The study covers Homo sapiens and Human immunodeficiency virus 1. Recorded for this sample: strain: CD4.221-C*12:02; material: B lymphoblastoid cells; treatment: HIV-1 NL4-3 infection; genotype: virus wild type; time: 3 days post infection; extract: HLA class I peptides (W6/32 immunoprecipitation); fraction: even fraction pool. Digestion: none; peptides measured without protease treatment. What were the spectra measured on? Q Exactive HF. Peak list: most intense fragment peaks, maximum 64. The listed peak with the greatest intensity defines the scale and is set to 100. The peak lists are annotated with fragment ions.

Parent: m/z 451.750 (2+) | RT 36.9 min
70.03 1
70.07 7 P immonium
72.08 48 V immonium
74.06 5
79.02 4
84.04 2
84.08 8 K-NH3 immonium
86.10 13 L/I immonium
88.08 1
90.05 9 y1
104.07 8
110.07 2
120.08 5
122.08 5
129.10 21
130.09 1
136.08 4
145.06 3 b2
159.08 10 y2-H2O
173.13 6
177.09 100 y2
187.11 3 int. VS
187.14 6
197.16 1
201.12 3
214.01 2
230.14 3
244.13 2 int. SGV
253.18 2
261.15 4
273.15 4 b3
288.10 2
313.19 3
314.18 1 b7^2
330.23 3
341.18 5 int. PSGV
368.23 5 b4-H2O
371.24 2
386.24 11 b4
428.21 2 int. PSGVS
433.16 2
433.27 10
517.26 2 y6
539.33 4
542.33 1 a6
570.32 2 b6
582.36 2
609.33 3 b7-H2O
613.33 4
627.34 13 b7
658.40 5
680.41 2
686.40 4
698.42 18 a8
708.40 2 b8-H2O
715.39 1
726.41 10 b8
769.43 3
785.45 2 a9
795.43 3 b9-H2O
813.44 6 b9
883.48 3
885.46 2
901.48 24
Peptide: SGKLPSGVSA (prob. 0.99)
Calculated monoisotopic mass: 901.4869 Da
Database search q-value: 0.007
Protein: RRP12-like protein (RRP12, Q5JTH9)
Residues: 4-13
Measured neutral mass: 901.485 Da